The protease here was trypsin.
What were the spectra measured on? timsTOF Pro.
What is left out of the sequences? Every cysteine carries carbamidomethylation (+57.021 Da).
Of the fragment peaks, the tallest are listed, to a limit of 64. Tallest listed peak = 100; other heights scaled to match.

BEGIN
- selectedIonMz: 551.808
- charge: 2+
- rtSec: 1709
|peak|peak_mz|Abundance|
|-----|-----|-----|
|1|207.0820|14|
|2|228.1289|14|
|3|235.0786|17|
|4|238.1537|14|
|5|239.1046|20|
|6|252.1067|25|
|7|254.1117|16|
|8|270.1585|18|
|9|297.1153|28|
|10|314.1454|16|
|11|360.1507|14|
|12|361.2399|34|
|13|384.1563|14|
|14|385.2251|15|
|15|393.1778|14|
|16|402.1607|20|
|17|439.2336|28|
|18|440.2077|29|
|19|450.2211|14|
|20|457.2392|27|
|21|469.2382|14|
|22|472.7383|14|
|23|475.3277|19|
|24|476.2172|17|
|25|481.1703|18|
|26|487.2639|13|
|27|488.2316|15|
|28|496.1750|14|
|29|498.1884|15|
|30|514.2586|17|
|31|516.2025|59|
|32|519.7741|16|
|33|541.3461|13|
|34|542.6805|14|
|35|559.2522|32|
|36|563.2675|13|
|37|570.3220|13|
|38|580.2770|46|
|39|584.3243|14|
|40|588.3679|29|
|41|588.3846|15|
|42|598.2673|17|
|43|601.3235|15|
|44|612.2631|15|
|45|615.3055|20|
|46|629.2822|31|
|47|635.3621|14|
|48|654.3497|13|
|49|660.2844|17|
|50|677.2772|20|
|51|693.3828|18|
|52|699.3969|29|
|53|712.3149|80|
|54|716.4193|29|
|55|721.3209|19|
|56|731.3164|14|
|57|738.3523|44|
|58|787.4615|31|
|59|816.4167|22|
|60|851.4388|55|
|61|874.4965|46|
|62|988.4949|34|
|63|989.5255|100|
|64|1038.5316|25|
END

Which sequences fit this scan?
IDSAQNITIK [near certain, 99%]

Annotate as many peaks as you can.
314.1454: internal AQN
361.2399: y3
385.2251: y7-H2O++
402.1607: internal DSAQ
457.2392: internal QNIT
588.3679: y5
612.2631: b6-NH3
629.2822: b6
699.3969: y6-NH3
716.4193: y6
787.4615: y7
874.4965: y8
989.5255: y9

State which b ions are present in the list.
b6.